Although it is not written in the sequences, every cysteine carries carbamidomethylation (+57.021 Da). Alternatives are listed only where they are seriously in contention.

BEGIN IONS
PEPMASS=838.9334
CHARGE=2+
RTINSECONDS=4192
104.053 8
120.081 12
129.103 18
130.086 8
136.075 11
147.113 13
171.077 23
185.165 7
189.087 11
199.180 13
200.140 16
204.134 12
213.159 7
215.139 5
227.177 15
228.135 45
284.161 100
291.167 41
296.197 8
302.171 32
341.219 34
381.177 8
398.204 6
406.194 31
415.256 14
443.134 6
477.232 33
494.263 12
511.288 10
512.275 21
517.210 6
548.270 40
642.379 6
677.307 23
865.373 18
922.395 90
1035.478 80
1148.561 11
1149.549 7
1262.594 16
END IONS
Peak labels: {"147.113": "y1 +K", "204.134": "y2 +G", "291.167": "y3 +S", "406.194": "y4 +D", "477.232": "y5 +A", "548.270": "y6 +A", "677.307": "y7 +E", "865.373": "y9 +GM", "922.395": "y10 +G", "1035.478": "y11 +I", "1148.561": "y12 +I", "1262.594": "y13 +N", "189.087": "b2 +ST", "302.171": "b3 +L", "415.256": "b4 +L", "642.379": "b6 +NI", "129.103": "y1-H2O", "130.086": "y1-NH3", "171.077": "b2-H2O", "284.161": "b3-H2O", "511.288": "b5-H2O", "512.275": "b5-NH3", "199.180": "LL-CO internal", "200.140": "LN-CO internal", "215.139": "TL internal", "227.177": "LL internal", "228.135": "LN internal", "341.219": "LLN internal", "104.053": "immonium M"}
Matches:
1. STLLNIIGGMEAADSGK	very high
Calculated mass: 1675.8451 Da
Matched intensity: 90%
Backbone bonds with an ion: 14 of 16
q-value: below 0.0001
Source protein: ABC transporter ATP-binding protein (lolD, A0A0B7GVN0)
Residues the ladder does not order: S1-T2, G9-M10

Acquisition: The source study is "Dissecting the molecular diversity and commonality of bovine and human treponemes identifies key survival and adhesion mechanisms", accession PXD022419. Experimental condition: material: cell pellet. Proteolysis: trypsin. MS used: Q Exactive.